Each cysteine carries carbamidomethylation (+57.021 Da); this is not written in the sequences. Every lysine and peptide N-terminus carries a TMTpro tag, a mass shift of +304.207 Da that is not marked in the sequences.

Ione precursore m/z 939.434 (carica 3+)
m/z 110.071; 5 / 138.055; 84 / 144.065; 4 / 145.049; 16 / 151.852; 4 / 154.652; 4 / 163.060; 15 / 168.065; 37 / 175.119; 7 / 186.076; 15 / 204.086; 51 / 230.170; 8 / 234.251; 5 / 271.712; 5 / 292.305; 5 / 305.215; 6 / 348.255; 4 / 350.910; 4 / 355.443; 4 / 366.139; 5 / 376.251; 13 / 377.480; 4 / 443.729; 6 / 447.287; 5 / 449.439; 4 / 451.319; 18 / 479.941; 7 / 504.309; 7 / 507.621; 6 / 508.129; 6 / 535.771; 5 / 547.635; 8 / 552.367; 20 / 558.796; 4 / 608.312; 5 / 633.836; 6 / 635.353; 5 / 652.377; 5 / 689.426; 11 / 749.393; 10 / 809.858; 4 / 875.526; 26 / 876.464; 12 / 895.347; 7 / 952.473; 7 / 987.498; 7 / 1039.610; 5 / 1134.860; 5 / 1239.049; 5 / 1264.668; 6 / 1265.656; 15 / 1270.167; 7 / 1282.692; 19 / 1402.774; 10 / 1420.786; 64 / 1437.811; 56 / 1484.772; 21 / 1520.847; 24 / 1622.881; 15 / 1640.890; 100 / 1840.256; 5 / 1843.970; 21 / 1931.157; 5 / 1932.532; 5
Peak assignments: {"451.319": "y1 +K", "552.367": "y2 +T", "689.426": "y3 +H", "376.251": "b1 +A", "447.287": "b2 +A", "504.309": "b3 +G", "635.353": "b4 +M", "749.393": "b5 +N", "443.729": "b6^2+ +H", "987.498": "b7 +T", "348.255": "a1", "138.055": "ox HexNAc fragment", "144.065": "ox HexNAc fragment", "168.065": "ox HexNAc-2H2O", "186.076": "ox HexNAc-H2O", "204.086": "ox HexNAc", "366.139": "ox HexHexNAc", "479.941": "Y0^3+", "547.635": "Y1^3+", "1437.811": "Y0", "1640.890": "Y1", "1843.970": "Y2", "110.071": "immonium H", "305.215": "intact tag"}
Proposed peptides:
* AAGMN(HexNAc2Hex6)HTK	probable, 90%
Formula: C101[13C]14H192N16[15N]4O57S
Monoisotopic mass: 2815.2812 Da
Intensity explained: 57%
Source protein: Protein sel-1 homolog 1 (Sel1l, Q9Z2G6)
Species: Mus musculus
Stretches of unproven order: none

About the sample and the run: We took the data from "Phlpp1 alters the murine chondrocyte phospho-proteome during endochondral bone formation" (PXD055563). The analysed material came from Mus musculus. Digestion of the proteins employed trypsin. Instrument: Orbitrap Fusion Lumos.